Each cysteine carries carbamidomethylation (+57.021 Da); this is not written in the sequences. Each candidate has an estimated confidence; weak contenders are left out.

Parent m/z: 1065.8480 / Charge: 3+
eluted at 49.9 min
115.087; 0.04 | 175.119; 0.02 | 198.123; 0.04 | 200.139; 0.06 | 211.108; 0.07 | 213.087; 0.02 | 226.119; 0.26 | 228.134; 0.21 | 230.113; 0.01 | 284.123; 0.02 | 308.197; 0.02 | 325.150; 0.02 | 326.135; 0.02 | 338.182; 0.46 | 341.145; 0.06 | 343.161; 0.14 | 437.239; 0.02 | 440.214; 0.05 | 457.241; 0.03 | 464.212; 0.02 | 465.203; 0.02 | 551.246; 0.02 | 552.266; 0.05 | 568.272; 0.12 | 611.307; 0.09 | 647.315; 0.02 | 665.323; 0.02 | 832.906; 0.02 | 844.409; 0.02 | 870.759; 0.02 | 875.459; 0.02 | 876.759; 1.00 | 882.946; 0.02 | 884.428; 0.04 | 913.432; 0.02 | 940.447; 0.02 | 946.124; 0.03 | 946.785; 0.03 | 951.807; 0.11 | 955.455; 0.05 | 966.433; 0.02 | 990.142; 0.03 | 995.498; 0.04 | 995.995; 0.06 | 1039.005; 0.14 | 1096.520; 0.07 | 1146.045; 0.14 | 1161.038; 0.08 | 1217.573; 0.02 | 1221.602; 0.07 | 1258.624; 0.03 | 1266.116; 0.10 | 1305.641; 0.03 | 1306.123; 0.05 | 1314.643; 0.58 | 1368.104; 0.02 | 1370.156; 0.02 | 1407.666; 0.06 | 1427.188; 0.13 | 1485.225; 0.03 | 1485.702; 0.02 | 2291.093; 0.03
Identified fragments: y(1)+ 175.119 | PQ-CO internal 198.123 | a(2)+ 200.139 | b(2)-NH3+ 211.108 | DP internal 213.087 | PQ internal 226.119 | b(2)+ 228.134 | PPI internal 308.197 | b(3)-H2O+ 325.150 | b(3)-NH3+ 326.135 | y(2)+ 338.182 | DPQ internal 341.145 | b(3)+ 343.161 | PPIE internal 437.239 | b(4)+ 440.214 | b(5)-NH3+ 551.246 | PPIED internal 552.266 | b(5)+ 568.272 | y(10)++ 611.307 | y(5)+ 647.315 | b(6)+ 665.323 | y(14)++ 832.906 | b(8)+ 875.459 | y(8)+ 966.433 | y(26)+++ 990.142 | y(18)++ 1039.005 | y(19)++ 1096.520 | y(20)++ 1161.038 | y(21)++ 1217.573 | y(10)+ 1221.602 | y(22)++ 1266.116 | y(23)-NH3++ 1306.123 | y(23)++ 1314.643 | y(24)-NH3++ 1370.156 | y(25)++ 1427.188
Candidates, best first:
  NLDPQPPIEDSPEVNITDVRMTSPPDYR, 99%
Modified residues: none | Elemental formula: C137H215N37O49S | Theoretical neutral mass: 3194.5190 Da | Backbone bonds with an ion: 15 of 27 | From protein: Transketolase-like protein 1 (TKTL1, P51854) | Observed mass: 3194.522 Da | Order taken from the database: N1-L2, S11-V14, N15-D18, V19-R20, M21-S23, P24-D26

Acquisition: Organism of origin: Homo sapiens. The peptides come from proteins digested with trypsin. Fragment ions were generated by HCD.